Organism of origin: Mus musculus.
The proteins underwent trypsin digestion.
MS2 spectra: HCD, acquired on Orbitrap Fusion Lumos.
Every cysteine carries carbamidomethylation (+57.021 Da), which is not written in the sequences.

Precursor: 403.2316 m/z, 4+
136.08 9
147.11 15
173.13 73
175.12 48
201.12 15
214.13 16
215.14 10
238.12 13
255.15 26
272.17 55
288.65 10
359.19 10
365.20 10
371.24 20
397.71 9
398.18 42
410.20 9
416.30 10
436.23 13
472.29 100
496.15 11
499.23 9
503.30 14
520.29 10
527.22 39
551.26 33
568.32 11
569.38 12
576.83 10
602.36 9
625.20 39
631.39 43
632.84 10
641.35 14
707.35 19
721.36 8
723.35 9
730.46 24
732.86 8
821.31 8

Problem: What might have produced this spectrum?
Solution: SIKELGDHVTNLRK [secure, 99%]

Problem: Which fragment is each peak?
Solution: y1 = 147.11, a2 = 173.13, b2 = 201.12, y3 = 416.30, y9^2+ = 520.29, y10-NH3^2+ = 568.32, y10^2+ = 576.83, y5 = 631.39, y11-NH3^2+ = 632.84, y11^2+ = 641.35, y6 = 730.46

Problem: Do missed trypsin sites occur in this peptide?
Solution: 2 left uncut: after K3 and R13.